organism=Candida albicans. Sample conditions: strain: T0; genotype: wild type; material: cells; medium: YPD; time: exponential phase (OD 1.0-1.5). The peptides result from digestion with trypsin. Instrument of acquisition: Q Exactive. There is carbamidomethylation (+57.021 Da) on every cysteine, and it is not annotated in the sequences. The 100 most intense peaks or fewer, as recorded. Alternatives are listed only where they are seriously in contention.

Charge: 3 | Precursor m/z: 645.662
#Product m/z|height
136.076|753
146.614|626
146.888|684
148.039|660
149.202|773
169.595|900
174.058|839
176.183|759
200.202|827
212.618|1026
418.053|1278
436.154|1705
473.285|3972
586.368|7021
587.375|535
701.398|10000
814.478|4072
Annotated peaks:
y6+	701.40
y5+	586.37
y7+	814.48
y4+	473.29
b3+	436.15
b1+	174.06
y5+ 13C	587.38
Possible sequences: {"[Acetyl]-MDFMKPETVLDLANIR": "highly likely"}
Calculated monoisotopic mass: 1933.9642 Da
Explained intensity: 77%
Backbone bonds with an ion: 6 of 15
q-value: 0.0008
Protein match: Chorismate mutase (ARO7, Q59TS4)
Residues: 1-16
Protein's organism: Candida albicans
Observed mass: 1933.964 Da